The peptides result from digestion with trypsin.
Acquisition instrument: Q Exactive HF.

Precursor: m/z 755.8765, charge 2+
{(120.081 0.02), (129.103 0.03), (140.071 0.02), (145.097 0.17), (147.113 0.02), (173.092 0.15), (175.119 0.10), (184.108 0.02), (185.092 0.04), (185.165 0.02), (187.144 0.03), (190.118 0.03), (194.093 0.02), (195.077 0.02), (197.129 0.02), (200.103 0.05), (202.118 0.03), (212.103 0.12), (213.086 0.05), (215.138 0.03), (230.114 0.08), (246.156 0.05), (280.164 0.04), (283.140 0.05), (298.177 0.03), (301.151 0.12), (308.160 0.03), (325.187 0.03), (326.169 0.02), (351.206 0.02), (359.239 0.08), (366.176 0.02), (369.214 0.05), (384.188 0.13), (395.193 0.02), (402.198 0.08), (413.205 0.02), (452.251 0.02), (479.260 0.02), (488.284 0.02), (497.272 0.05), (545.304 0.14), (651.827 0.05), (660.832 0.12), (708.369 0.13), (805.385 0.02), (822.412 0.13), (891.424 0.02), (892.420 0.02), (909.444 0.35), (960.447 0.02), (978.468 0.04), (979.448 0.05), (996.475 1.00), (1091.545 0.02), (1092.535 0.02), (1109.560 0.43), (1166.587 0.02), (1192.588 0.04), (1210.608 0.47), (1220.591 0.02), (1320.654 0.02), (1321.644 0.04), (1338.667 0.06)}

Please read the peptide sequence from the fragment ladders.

Precursor m/z = 755.8765, charge = 2+, neutral mass = 1509.738 Da.

Take water plus a proton (19.018) as the start and read the y series from the C-terminus:
y1 175.119: +156.101 = R
y2 246.156: +71.037 = A
y3 359.239: +113.083 = L/I
y4 488.284: +129.045 = E
y5 545.304: +57.020 = G
y6 708.369: +163.065 = Y
y7 822.412: +114.043 = N
y8 909.444: +87.032 = S
y9 996.475: +87.031 = S
y10 1109.560: +113.085 = L/I
y11 1210.608: +101.048 = T
y12 1338.667: +128.059 = Q
Last y ion to MH+: 172.08 = a gap that fits A + T (order open)

b ladder (N-terminus first), start = proton (1.007):
b2 173.092: +172.085 = a gap that fits A + T (order open)
b3 301.151: +128.059 = Q
b4 402.198: +101.047 = T

Together the steps give (172.085 Da)QTLSSNYGELAR, with each open stretch written as its mass. I and L are not distinguished.

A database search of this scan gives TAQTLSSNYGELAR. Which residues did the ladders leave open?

Gap 172.085 -> TA (172.085)
The peptide's calculated mass is 1509.742 Da.

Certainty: 99%
Ion assignments: y1 = 175.12; y2 = 246.16; y3 = 359.24; y4 = 488.28; y5 = 545.30; y6 = 708.37; y7 = 822.41; y8 = 909.44; y9 = 996.48; y10 = 1109.56; y11 = 1210.61; y12 = 1338.67; b2 = 173.09; b3 = 301.15; b4 = 402.20; y7-NH3 = 805.39; y8-NH3 = 892.42; y9-H2O = 978.47; y9-NH3 = 979.45; y10-H2O = 1091.55; y10-NH3 = 1092.54; y11-H2O = 1192.59; y12-H2O = 1320.65; y12-NH3 = 1321.64; y12-H2O++ = 660.83; b3-H2O = 283.14; b4-H2O = 384.19; b5-H2O = 497.27; a2 = 145.10; internal TL-CO = 187.14; internal TL-H2O = 197.13; internal AQ = 200.10; internal QT-CO = 202.12; internal QT-H2O = 212.10; internal TL = 215.14; internal QT = 230.11